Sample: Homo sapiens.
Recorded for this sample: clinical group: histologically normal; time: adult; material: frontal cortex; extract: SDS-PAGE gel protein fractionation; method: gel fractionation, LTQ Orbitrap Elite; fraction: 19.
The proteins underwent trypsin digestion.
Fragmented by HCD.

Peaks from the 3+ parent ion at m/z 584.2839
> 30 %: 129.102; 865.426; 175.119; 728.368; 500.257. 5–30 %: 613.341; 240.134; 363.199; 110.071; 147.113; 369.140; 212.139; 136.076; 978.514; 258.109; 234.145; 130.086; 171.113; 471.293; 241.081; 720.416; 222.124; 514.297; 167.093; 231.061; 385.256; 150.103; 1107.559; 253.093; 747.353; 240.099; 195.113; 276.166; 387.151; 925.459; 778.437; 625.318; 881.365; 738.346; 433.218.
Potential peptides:
- [+42.0106]-SKEEQELHDIHSTR (prob. 99%)
Mods: acetylation on the N-terminus; Formula: C72H115N23O28; Theoretical neutral mass: 1749.8282 Da; Protein match: Neuronal membrane glycoprotein M6-a (GPM6A, P51674); Residues the ladder does not order: S1-K2, E3-Q5
Assignments: 865.426 y7, 175.119 y1, 728.368 y6, 500.257 y4, 613.341 y5, 240.134 b2-H2O, 363.199 y3, 110.071 imm H, 369.140 EEQ-H2O internal, 978.514 y8, 258.109 EQ internal, 1107.559 y9, 253.093 HD internal, 747.353 y12^2, 240.099 EQ-H2O internal, 276.166 y2, 387.151 EEQ internal, 738.346 b12^2, 433.218 y7^2